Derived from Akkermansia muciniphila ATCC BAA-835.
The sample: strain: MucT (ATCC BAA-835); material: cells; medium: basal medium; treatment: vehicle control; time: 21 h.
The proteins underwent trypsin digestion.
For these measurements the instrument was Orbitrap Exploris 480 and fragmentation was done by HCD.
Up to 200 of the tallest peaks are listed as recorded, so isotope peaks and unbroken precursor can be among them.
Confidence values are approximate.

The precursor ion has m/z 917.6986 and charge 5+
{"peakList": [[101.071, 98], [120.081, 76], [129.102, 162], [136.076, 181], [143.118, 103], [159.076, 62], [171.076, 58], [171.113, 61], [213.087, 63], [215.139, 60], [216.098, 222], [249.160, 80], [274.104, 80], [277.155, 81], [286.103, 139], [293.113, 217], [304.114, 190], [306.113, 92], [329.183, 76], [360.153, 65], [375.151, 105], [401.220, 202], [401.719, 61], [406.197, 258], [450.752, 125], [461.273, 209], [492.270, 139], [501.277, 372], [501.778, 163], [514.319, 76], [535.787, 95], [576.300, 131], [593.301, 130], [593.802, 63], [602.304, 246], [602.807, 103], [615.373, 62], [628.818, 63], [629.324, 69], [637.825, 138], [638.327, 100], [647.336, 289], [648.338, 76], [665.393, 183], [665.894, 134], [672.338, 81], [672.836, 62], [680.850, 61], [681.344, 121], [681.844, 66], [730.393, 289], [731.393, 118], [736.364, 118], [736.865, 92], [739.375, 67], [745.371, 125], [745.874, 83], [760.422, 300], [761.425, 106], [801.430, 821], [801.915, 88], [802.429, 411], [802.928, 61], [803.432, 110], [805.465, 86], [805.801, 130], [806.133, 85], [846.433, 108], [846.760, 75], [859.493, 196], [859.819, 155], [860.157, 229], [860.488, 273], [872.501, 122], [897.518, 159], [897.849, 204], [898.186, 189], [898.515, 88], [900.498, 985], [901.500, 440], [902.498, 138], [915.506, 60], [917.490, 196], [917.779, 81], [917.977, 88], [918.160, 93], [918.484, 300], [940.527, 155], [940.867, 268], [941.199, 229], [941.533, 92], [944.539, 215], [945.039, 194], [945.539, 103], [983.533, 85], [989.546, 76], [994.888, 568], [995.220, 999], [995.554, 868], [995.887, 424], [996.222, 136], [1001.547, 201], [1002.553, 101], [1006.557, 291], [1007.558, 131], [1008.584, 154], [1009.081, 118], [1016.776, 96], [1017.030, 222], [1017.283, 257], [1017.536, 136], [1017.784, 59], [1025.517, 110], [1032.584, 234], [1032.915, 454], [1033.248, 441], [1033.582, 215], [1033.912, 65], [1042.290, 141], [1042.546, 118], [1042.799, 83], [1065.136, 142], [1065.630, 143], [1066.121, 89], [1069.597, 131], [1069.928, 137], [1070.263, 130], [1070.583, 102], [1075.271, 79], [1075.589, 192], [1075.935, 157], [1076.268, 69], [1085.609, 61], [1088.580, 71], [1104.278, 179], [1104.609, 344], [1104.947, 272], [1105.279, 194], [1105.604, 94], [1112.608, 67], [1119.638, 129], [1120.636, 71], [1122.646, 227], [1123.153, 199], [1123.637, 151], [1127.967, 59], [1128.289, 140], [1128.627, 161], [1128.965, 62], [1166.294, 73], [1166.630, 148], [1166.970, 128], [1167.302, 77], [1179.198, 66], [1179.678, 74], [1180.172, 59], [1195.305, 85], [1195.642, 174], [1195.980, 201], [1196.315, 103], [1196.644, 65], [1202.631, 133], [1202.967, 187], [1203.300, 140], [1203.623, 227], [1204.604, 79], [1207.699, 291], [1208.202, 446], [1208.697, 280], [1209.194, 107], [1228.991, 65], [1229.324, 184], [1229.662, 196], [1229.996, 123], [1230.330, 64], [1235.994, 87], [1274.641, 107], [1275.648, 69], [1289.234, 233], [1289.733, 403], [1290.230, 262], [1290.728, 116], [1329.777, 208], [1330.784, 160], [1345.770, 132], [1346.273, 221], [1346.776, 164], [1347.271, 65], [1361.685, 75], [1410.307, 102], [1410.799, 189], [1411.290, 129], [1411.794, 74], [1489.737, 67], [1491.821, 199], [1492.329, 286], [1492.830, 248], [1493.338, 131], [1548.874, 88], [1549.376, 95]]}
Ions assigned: {"461.273": "y4", "576.300": "y5 +D", "647.336": "y6 +A", "760.422": "y7 +L", "859.493": "y8 +V", "1006.557": "y9 +F", "1119.638": "y10 +L", "1329.777": "y12 +PL", "665.393": "y12++", "944.539": "y16++", "1008.584": "y17++ +K", "1065.136": "y18++ +I", "1122.646": "y19++ +D", "1179.198": "y20++ +I", "1207.699": "y21++ +G", "805.465": "y21+++", "1289.234": "y22++ +Y", "1345.770": "y23++ +L", "897.518": "y23+++", "1410.307": "y24++ +E", "940.527": "y24+++", "1491.821": "y25++ +Y", "994.888": "y25+++", "1032.584": "y26+++ +I", "1075.271": "y27+++ +Q", "1104.278": "y28+++ +S", "1127.967": "y29+++ +A", "1166.294": "y30+++ +D", "1195.305": "y31+++ +S", "1228.991": "y32+++ +T", "514.319": "b4", "615.373": "b5 +T", "730.393": "b6 +D", "801.430": "b7 +A", "401.220": "b7++", "900.498": "b8 +V", "450.752": "b8++", "1001.547": "b9 +T", "501.277": "b9++", "1088.580": "b10 +S", "602.304": "b11++ +D", "1274.641": "b12 +A", "637.825": "b12++", "1361.685": "b13 +S", "681.344": "b13++", "1489.737": "b14 +Q", "745.371": "b14++", "801.915": "b15++ +I", "129.102": "y1-H2O", "629.324": "y6-H2O", "983.533": "b9-H2O", "492.270": "b9-H2O++", "535.787": "b10-H2O++", "593.301": "b11-H2O++", "628.818": "b12-H2O++", "672.338": "b13-H2O++", "736.364": "b14-H2O++", "872.501": "a8", "143.118": "internal-AV-CO", "159.076": "internal-AS", "171.113": "internal-AV", "215.139": "internal-LT", "216.098": "internal-SQ", "249.160": "internal-IY-CO", "274.104": "internal-SDA", "277.155": "internal-IY", "286.103": "internal-TSD-H2O", "293.113": "internal-YE", "304.114": "internal-TSD", "329.183": "internal-SQI", "375.151": "internal-TSDA", "406.197": "internal-IYE", "101.071": "Imm-Q", "120.081": "Imm-F", "136.076": "Imm-Y", "401.719": "b7++ M+1", "501.778": "b9++ M+1", "593.802": "b11-H2O++ M+1", "602.807": "b11++ M+1", "638.327": "b12++ M+1", "648.338": "y6 M+1", "665.894": "y12++ M+1", "672.836": "b13-H2O++ M+1", "681.844": "b13++ M+1", "731.393": "b6 M+1", "736.865": "b14-H2O++ M+1", "745.874": "b14++ M+1", "761.425": "y7 M+1", "802.429": "b7 M+1", "803.432": "b7 M+2", "805.801": "y21+++ M+1", "806.133": "y21+++ M+2", "897.849": "y23+++ M+1", "898.186": "y23+++ M+2", "898.515": "y23+++ M+3", "901.500": "b8 M+1", "902.498": "b8 M+2", "940.867": "y24+++ M+1", "941.199": "y24+++ M+2", "941.533": "y24+++ M+3", "945.039": "y16++ M+1", "945.539": "y16++ M+2", "995.220": "y25+++ M+1", "995.554": "y25+++ M+2", "995.887": "y25+++ M+3", "1002.553": "b9 M+1", "1007.558": "y9 M+1", "1009.081": "y17++ M+1", "1032.915": "y26+++ M+1", "1033.248": "y26+++ M+2", "1033.582": "y26+++ M+3", "1065.630": "y18++ M+1", "1104.609": "y28+++ M+1", "1104.947": "y28+++ M+2", "1105.279": "y28+++ M+3", "1120.636": "y10 M+1", "1123.153": "y19++ M+1", "1166.630": "y30+++ M+1", "1166.970": "y30+++ M+2", "1167.302": "y30+++ M+3", "1195.642": "y31+++ M+1", "1195.980": "y31+++ M+2", "1196.315": "y31+++ M+3", "1208.202": "y21++ M+1", "1208.697": "y21++ M+2", "1209.194": "y21++ M+3", "1229.324": "y32+++ M+1", "1229.662": "y32+++ M+2", "1229.996": "y32+++ M+3", "1275.648": "b12 M+1", "1289.733": "y22++ M+1", "1290.230": "y22++ M+2", "1290.728": "y22++ M+3", "1330.784": "y12 M+1", "1346.273": "y23++ M+1", "1346.776": "y23++ M+2", "1347.271": "y23++ M+3", "1410.799": "y24++ M+1", "1411.290": "y24++ M+2", "1411.794": "y24++ M+3", "1492.329": "y25++ M+1", "1492.830": "y25++ M+2", "1493.338": "y25++ M+3"}
Call: LRMLTDAVTSDASQIYELYGIDIKPKWFPLLFVLADGKEK [very high, 99%]
Modified residues: none; Formula: C214H335N49O60S; Mass error: +3.8 ppm; Intensity explained: 80%; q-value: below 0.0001; Protein match: Transcriptional regulator, MarR family with acetyltransferase activity (Amuc_0834, B2UQD2); Stretches of unproven order: L1-L4, P25-F28, P29-L30, G37-K40